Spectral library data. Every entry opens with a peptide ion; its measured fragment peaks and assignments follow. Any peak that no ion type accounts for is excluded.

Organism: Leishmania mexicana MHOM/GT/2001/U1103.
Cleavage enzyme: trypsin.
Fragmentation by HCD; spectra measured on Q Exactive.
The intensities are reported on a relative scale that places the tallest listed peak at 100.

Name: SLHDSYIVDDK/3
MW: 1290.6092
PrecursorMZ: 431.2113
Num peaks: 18
201.123 4 b2
215.103 4 internal VD
244.129 11 y2-H2O
245.113 10 y2-NH3
253.093 36 internal HD
262.139 100 y2
320.172 14 b3-H2O
322.115 11 internal HDS-H2O
340.123 17 internal HDS
377.167 59 y3
453.210 25 b4
476.235 63 y4
522.229 25 b5-H2O
540.241 30 b5
589.323 13 y5
675.306 11 a6
685.294 25 b6-H2O
703.307 14 b6
ID confidence: confident, 99%

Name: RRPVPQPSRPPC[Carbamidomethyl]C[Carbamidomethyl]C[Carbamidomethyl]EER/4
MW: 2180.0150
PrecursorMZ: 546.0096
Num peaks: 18
226.118 33 internal PQ
254.161 12 internal RP
296.183 40 b2-NH3
304.161 87 y2
341.194 9 internal PSR
367.724 26 b6(2+)
415.192 20 y3-H2O
433.205 10 y3
450.281 11 internal RPVP
492.305 100 b4-NH3
529.301 37 b9-NH3(2+)
554.203 8 y8(2+)
593.233 19 y4
675.770 8 y10(2+)
724.302 42 y11(2+)
753.269 28 y5
913.300 20 y6
1010.349 30 y7
ID confidence: confident, 99%